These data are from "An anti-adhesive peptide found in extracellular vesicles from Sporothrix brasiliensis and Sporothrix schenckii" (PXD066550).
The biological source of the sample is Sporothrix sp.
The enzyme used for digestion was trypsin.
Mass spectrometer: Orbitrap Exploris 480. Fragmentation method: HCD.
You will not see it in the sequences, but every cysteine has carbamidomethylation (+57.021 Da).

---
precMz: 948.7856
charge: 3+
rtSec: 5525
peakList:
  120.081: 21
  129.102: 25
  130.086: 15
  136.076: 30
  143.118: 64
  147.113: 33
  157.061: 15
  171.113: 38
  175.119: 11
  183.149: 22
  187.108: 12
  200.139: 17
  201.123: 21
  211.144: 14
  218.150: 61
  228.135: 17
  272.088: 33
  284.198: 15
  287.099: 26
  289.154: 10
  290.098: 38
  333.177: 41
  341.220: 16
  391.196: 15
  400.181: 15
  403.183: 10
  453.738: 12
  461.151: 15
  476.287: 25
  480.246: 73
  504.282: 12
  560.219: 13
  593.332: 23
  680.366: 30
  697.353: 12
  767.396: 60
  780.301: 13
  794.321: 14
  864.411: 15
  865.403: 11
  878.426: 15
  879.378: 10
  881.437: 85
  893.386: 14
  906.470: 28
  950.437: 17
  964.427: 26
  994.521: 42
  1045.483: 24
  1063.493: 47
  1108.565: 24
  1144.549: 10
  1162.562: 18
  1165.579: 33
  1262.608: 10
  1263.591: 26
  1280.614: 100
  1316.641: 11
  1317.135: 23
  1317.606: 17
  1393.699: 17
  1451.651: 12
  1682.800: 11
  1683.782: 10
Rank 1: GILGYTEDDVVSSDLN[Deamidated]GNLNSSIFDAK, probability 99%
PTMs: deamidation on N16; Monoisotopic mass: 2843.3349 Da; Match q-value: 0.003; Source protein: Glyceraldehyde-3-phosphate dehydrogenase (SEPCBS57363_005004, A0ABP0DXB2); Protein positions: 271-297; Neutral mass: 2843.335 Da; Order not fixed by the main ion series: G1-I2, T6-D9, S12-D14
Ion assignments: 147.11 y1; 218.15 y2; 333.18 y3; 480.25 y4; 593.33 y5; 680.37 y6; 767.40 y7; 881.44 y8; 994.52 y9; 1108.57 y10; 1165.58 y11; 1280.61 y12; 1393.70 y13; 697.35 y13 2+; 1682.80 y16; 171.11 b2; 284.20 b3; 341.22 b4; 504.28 b5; 964.43 b9; 1063.49 b10; 1162.56 b11; 1451.65 b14; 129.10 y1-H2O; 130.09 y1-NH3; 200.14 y2-H2O; 201.12 y2-NH3; 864.41 y8-NH3; 1262.61 y12-H2O; 1263.59 y12-NH3; 1045.48 b10-H2O; 1144.55 b11-H2O; 143.12 a2; 476.29 a5; 187.11 int VS; 228.14 int NL; 272.09 int SSD-H2O; 287.10 int N[Deamidated]GN; 290.10 int SSD; 400.18 int LN[Deamidated]GN; 403.18 int SSDL; 461.15 int TEDD; 120.08 F immonium; 136.08 Y immonium